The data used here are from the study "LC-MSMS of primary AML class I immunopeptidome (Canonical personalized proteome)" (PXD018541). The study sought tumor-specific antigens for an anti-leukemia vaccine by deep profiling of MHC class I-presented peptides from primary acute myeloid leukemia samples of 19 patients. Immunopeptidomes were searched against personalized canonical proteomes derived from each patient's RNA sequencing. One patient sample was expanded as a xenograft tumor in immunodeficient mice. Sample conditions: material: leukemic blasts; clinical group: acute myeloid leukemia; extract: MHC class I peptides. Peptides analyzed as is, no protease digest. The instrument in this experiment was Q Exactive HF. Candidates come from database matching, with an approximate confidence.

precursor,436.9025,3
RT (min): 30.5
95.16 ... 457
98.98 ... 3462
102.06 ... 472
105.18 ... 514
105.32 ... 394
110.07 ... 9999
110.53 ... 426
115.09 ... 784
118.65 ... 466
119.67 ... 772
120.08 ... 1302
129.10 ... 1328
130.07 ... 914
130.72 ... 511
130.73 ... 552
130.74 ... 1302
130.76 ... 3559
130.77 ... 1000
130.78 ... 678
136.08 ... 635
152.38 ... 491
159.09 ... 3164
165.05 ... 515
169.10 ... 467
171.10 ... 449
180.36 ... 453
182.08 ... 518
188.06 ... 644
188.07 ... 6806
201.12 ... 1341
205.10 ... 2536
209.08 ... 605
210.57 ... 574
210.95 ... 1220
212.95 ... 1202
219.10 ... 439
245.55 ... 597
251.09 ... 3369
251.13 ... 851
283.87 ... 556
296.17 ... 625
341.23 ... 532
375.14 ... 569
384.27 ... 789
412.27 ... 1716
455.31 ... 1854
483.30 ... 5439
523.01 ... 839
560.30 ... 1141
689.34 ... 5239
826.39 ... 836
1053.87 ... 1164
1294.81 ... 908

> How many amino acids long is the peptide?
The peptide has 11 residues.

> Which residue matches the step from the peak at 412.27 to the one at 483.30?
With a residue mass of 71.04, alanine (A) matches the gap of 71.03.

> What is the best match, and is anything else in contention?
RAIAAHERQAW [very strong]

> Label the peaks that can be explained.
102.06 (imm(E)); 110.07 (imm(H)); 159.09 (imm(W)); 205.10 (y1+); 341.23 (b3+); 384.27 (a4+); 412.27 (b4+); 455.31 (a5+); 483.30 (b5+); 560.30 (y4+); 689.34 (y5+); 826.39 (y6+)